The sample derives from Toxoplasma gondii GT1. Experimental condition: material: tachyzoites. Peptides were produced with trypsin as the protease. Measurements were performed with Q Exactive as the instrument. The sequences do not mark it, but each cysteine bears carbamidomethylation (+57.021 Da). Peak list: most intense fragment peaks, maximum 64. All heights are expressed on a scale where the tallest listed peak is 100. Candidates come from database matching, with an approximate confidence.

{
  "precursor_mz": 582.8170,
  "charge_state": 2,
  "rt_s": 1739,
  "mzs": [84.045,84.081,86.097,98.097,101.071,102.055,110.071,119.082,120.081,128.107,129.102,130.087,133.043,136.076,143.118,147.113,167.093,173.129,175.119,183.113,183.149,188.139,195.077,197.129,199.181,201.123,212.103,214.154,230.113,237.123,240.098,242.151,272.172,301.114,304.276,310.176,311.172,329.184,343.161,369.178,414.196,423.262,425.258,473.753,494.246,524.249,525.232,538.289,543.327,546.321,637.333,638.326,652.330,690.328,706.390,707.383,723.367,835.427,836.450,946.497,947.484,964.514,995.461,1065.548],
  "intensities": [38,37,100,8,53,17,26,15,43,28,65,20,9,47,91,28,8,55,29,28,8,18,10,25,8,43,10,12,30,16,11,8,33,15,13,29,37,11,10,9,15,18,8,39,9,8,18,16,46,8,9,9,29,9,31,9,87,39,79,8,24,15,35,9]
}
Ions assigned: 147.113 y1; 310.176 y2; 423.262 y3; 538.289 y4; 652.330 y5; 723.367 y6; 836.450 y7; 964.514 y8; 1065.548 y9; 201.123 b2; 329.184 b3; 129.102 y1-H2O; 130.087 y1-NH3; 946.497 y8-H2O; 947.484 y8-NH3; 473.753 y8-H2O^2+; 183.113 b2-H2O; 311.172 b3-H2O; 173.129 a2; 212.103 internal-TQ-H2O; 214.154 internal-QL-CO; 230.113 internal-TQ; 242.151 internal-QL; 301.114 internal-AND; 343.161 internal-NDL; 414.196 internal-LAND; 84.045 imm Q-NH3; 84.081 imm K-NH3; 86.097 imm L/I; 101.071 imm Q; 136.076 imm Y
Candidate: VTQLANDLYK
Match probability: 99%
Mods: none
Molecular formula: C52H85N13O17
Matched intensity: 60%
Species: Toxoplasma gondii